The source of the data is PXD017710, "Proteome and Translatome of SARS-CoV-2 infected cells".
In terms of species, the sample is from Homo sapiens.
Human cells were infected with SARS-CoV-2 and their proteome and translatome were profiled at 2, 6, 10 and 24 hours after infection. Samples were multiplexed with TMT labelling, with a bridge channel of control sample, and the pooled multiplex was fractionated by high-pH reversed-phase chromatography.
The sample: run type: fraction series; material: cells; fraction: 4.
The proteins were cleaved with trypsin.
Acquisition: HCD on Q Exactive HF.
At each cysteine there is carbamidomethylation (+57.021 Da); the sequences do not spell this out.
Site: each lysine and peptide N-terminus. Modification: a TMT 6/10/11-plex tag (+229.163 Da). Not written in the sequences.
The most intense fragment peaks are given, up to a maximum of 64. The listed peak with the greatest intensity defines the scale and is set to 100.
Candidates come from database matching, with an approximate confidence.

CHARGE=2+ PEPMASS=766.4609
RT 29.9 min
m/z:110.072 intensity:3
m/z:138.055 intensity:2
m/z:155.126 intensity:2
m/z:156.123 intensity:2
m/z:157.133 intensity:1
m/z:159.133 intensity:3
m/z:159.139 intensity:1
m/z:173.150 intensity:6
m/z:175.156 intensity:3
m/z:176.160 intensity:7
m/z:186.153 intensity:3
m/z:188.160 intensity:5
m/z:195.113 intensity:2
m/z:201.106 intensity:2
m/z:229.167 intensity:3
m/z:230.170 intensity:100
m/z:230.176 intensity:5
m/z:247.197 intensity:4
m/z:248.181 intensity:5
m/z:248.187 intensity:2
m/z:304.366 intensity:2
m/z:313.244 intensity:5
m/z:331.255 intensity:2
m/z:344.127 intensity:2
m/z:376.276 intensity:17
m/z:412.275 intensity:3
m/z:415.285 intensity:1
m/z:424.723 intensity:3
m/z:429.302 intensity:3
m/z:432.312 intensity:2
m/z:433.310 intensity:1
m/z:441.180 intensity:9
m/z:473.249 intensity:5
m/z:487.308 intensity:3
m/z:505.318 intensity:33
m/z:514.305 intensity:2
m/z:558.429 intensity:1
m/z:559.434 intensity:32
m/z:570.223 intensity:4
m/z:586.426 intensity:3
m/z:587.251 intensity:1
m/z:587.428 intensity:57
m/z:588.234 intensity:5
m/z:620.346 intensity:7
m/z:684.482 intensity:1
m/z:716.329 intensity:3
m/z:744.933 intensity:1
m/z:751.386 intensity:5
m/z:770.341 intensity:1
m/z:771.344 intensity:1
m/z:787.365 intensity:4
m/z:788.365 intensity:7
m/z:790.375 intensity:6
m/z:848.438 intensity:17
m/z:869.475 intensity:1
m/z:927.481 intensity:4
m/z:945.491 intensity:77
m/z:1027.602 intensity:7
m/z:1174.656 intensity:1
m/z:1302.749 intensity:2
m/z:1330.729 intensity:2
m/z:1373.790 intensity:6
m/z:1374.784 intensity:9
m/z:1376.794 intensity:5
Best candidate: KPPMDEK
How sure: firm
Mods: only the fixed ones
Molecular formula: C60[13C]12H121N12[15N]3O18S
Precursor error: +1.6 ppm
Intensity explained: 73%
Bond coverage: 6 of 6
Residues whose order the peaks leave open: none
Peak labels:
cleaved tag 230.170
y6 945.491
b1 587.428
y2 505.318
a1 559.434
y5 848.438
y1 376.276
internal PPMD 441.180
b5 1027.602
y3 620.346
y4 751.386
y6++ 473.249
y6-H2O 927.481
internal PPMDE 570.223
y2-H2O 487.308
y5++ 424.723
internal PMD 344.127
b5++ 514.305
internal PP 195.113
b2 684.482